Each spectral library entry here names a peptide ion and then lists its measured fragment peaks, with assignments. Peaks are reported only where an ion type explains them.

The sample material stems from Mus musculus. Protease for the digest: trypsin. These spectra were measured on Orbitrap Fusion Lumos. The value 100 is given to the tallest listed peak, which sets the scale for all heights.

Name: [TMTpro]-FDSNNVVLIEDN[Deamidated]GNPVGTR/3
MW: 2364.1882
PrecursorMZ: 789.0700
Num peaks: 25
120.080 27 immonium F
158.092 10 y1-NH3
169.133 7 internal PV-CO
175.119 32 y1
197.128 10 internal PV
212.103 7 internal NP
305.214 44 cleaved tag
333.188 14 y3
452.282 19 b1
512.283 12 y5-NH3
529.309 19 y5
567.310 36 b2
654.344 17 b3
700.372 68 y7
768.386 60 b4
797.389 7 y8-H2O
815.399 29 y8
882.427 100 b5
930.425 28 y9
953.503 9 a6
981.494 26 b6
1059.469 15 y10
1080.561 14 b7
1172.552 12 y11
1384.698 8 y13
Conf.: very strong, 99%

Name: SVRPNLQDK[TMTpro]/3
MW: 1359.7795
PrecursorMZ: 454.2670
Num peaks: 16
112.087 5 immonium R-NH3
159.113 33 a2
187.108 8 b2
305.214 43 cleaved tag
315.214 4 a3
343.209 26 b3
368.204 5 internal RPN
451.320 81 y1
467.274 5 internal VRPN
481.288 5 internal RPNL
526.310 28 a5
554.304 100 b5
566.347 39 y2
639.393 47 a6
667.388 12 b6
677.379 12 y3-NH3
Conf.: very strong, 99%

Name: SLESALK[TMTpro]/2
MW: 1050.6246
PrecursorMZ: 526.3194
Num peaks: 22
159.076 2 internal SA
173.128 100 a2
183.113 2 b2-H2O
189.087 2 internal ES-CO
199.071 10 internal ES-H2O
201.123 36 b2
215.139 3 internal LE-CO
217.082 4 internal ES
243.134 5 internal LE
270.108 8 internal ESA-H2O
288.119 2 internal ESA
305.214 12 cleaved tag
312.155 5 b3-H2O
330.166 9 b3
399.187 5 b4-H2O
451.320 89 y1
470.224 2 b5-H2O
564.404 48 y2
635.440 16 y3
722.472 19 y4
833.504 3 y5-H2O
851.514 4 y5
Conf.: very strong, 99%